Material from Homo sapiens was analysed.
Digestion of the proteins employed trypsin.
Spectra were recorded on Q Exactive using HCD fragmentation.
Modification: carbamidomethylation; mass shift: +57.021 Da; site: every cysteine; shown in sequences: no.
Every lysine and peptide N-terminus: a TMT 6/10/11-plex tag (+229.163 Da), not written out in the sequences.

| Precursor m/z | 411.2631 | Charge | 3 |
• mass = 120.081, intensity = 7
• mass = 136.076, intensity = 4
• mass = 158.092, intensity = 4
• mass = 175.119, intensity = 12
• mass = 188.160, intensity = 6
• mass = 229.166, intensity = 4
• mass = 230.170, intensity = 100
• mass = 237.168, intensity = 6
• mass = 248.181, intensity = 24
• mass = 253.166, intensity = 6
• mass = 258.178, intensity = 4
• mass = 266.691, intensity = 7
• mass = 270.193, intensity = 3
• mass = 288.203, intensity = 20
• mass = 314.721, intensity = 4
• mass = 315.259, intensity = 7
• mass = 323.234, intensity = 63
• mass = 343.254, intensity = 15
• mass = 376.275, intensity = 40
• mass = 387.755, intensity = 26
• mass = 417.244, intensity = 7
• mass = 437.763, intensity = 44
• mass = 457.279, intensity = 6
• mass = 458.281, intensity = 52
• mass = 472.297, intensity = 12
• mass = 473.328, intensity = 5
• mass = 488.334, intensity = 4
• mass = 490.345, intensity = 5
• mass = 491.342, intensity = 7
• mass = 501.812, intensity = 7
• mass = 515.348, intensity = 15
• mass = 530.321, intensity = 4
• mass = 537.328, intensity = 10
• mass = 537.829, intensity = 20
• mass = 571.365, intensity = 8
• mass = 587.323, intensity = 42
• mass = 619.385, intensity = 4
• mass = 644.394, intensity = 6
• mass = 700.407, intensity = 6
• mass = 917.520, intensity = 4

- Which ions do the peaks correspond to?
  cleaved tag 230.170
a1+ 315.259
b1+ 343.254
y1+ 376.275
b2+ 458.281
b3+ 587.323
b4+ 700.407

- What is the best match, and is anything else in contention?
  - LDELGVK [very likely, 90%]

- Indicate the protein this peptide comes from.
  Histone-lysine N-methyltransferase, H3 lysine-79 specific (DOT1L, Q8TEK3), residues 551 to 557.

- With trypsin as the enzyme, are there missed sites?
  Zero.

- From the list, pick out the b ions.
  b1, b2, b3 and b4.

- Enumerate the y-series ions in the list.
  y1.